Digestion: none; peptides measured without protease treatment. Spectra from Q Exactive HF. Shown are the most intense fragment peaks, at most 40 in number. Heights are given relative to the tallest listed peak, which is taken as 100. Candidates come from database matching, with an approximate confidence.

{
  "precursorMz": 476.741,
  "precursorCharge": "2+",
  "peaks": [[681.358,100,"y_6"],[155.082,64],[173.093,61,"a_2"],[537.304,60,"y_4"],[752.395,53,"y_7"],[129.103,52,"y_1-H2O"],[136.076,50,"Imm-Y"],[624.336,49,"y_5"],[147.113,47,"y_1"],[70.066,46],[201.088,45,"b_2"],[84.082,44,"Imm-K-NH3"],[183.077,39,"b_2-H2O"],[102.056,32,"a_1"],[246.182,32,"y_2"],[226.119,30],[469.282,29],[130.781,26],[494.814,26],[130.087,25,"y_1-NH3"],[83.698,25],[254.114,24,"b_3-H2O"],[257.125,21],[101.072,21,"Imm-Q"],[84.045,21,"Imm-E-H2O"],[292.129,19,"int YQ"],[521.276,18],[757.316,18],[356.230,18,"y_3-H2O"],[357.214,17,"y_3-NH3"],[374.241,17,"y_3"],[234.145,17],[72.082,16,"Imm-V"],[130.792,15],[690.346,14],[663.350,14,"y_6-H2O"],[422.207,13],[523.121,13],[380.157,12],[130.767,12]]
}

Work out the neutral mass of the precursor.
Neutral mass: 951.467 Da; formula: (m/z − 1.00728) × 2.

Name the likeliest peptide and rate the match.
EAAGSYQVK - 0.99

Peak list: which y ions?
y1, y2, y3, y4, y5, y6 and y7.